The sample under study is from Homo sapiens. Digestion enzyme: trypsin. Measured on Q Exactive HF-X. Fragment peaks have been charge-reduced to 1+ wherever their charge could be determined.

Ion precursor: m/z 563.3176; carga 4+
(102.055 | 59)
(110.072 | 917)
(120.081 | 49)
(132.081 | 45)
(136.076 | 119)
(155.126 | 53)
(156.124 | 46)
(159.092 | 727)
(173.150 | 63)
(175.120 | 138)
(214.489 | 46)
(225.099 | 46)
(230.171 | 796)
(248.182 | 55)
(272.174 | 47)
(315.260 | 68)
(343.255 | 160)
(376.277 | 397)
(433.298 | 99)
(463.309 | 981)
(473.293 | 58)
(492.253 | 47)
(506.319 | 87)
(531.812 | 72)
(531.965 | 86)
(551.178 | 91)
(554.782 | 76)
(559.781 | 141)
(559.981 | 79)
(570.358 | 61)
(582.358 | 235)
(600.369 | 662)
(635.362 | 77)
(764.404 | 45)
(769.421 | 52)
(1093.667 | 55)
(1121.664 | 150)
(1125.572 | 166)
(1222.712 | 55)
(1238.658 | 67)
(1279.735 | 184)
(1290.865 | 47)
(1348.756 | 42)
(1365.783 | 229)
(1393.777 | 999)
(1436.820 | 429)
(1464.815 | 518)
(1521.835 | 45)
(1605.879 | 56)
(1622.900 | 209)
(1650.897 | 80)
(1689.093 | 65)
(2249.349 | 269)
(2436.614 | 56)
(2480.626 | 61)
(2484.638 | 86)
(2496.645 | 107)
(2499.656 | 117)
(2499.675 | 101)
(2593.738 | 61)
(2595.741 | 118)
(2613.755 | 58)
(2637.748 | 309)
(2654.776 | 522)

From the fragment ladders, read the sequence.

The neutral mass is 2249.241 Da for the 4+ precursor at m/z 563.3176.

The y ladder begins at 19.018 (water plus a proton) and is read from the C-terminus:
y1 376.277: +357.259 = K(+229.16)
y2 463.309: +87.032 = S
y3 600.369: +137.060 = H
Remaining mass between the last y ion and MH+: 1649.88 = a stretch of undetermined residues

Reading the b ions from the N-terminus, with a proton (1.007) as the start:
b1 343.255: +342.248 = L/I with the terminal +229.16
b2 506.319: +163.064 = Y
b3 635.362: +129.043 = E
b4 764.404: +129.042 = E
b5 1121.664: +357.260 = K(+229.16)
b6 1222.712: +101.048 = T
b7 1279.735: +57.023 = G
b8 1393.777: +114.042 = N
b9 1464.815: +71.038 = A
b10 1650.897: +186.082 = W
Step from the last b ion to MH+ less water: 581.34 = a stretch of undetermined residues

The spectrum is assigned to [+229.1629]-LYEEK[+229.1629]TGNAWHSK[+229.1629], calculated mass 2249.241 Da. Telling L from I takes more than these masses.

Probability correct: 99%
Peak annotations: 102.055: Imm-E, 110.072: Imm-H, 136.076: Imm-Y, 159.092: Imm-W, 225.099: internal-HS, 230.171: tag ion, 315.260: a1, 343.255: b1, 376.277: y1, 463.309: y2, 506.319: b2, 582.358: y3-H2O, 600.369: y3, 635.362: b3, 764.404: b4, 769.421: y4-NH3, 1093.667: a5, 1121.664: b5, 1222.712: b6, 1279.735: b7, 1365.783: a8, 1393.777: b8, 1436.820: a9, 1464.815: b9, 1622.900: a10, 1650.897: b10